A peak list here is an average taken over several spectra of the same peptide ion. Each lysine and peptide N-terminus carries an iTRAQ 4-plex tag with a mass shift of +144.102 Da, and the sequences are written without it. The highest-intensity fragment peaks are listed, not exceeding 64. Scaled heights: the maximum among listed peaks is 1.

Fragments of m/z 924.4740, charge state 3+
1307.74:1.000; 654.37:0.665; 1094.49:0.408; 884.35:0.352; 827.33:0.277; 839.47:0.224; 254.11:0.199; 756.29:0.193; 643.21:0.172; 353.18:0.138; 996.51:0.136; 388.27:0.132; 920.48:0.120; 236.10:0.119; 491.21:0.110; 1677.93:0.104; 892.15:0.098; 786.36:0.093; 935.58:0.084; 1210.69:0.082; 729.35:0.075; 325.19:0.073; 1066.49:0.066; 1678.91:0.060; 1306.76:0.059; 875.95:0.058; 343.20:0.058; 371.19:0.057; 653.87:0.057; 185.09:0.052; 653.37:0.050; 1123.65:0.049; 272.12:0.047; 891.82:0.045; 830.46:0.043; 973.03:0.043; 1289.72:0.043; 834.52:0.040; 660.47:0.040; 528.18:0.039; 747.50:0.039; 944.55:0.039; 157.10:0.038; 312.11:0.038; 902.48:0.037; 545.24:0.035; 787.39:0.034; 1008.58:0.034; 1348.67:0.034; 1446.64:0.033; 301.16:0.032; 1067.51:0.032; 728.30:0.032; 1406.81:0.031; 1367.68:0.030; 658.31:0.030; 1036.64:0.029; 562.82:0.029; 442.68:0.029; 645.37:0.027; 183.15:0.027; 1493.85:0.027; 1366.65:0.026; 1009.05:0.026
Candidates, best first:
- S[Phospho]SEDLAGPLPSSVPSSTTSSKPK, 80%
- SS[Phospho]EDLAGPLPSSVPSSTTSSKPK, 20%
From protein: SH2B adapter protein 1 (Sh2b1, Q91ZM2); Residues: 126-148; Organism: Mus musculus
Peak assignments for the leading candidate: 1307.74 (y(10)), 654.37 (y(10)++), 1094.49 (b(9)), 884.35 (b(7)), 827.33 (b(6)), 839.47 (y(14)++), 254.11 (internal PSS-H2O), 756.29 (b(5)), 643.21 (b(4)), 996.51 (b(9)-H3PO4), 388.27 (y(2)), 1677.93 (y(14)), 892.15 (parent-H3PO4+++ isotope), 786.36 (b(7)-H3PO4), 935.58 (y(6)), 1210.69 (y(9)), 729.35 (b(6)-H3PO4), 1066.49 (a(9)), 371.19 (internal PSSV), 185.09 (internal PS), 1123.65 (y(8)), 272.12 (internal PSS), 891.82 (parent-H3PO4+++), 830.46 (y(14)-H2O++), 973.03 (y(17)++), 1289.72 (y(10)-H2O), 834.52 (y(5)), 660.47 (y(3)), 528.18 (b(3)), 747.50 (y(4)), 944.55 (y(16)++), 157.10 (internal PS-CO), 312.11 (b(1)), 545.24 (b(4)-H3PO4), 1008.58 (y(18)++), 1446.64 (b(13)-H2O), 301.16 (b(2)-H3PO4), 728.30 (a(5)), 1406.81 (y(11)), 658.31 (b(5)-H3PO4), 1036.64 (y(7)), 645.37 (y(10)-H2O++), 1493.85 (y(12))

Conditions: This sample is of Mus musculus origin. Peptides were fragmented with HCD.